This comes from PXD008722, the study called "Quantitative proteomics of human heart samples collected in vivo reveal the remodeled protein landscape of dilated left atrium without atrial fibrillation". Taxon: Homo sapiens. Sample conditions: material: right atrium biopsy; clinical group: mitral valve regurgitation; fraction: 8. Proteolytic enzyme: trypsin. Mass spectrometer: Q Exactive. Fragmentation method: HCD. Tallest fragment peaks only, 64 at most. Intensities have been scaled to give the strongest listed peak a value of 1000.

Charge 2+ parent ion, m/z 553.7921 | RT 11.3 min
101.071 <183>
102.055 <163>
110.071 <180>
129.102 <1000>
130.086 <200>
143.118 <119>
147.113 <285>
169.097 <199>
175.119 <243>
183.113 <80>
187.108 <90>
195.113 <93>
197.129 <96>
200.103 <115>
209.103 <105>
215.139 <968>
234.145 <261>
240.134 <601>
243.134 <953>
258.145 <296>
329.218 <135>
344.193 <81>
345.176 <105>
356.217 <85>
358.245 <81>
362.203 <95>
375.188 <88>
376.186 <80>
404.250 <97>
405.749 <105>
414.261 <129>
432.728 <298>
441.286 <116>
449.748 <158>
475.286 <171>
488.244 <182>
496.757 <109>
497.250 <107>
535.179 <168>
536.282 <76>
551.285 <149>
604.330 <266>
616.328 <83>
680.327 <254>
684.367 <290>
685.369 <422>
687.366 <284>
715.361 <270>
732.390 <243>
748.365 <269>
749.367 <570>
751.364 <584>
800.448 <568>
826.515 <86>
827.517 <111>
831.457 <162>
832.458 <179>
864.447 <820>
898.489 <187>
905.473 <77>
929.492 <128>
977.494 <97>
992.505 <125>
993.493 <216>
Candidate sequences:
#1 LELAEM[+15.9949]KEK | firm, 99%
Matched intensity: 52%; Bonds covered: 7 of 8; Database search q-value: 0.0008; Protein: c-Myc-binding protein (MYCBP, Q99417); Neutral mass: 1105.570 Da
Labelled peaks:
147.11,y1
404.25,y3
551.29,y4
680.33,y5
751.36,y6
376.19,y6++
864.45,y7
432.73,y7++
993.49,y8
497.25,y8++
243.13,b2
356.22,b3
129.10,y1-H2O
130.09,y1-NH3
258.15,y2-H2O
616.33,y5-CH4SO
687.37,y6-CH4SO
800.45,y7-CH4SO
929.49,y8-CH4SO
488.24,y8-H2O++
215.14,a2
102.06,E immonium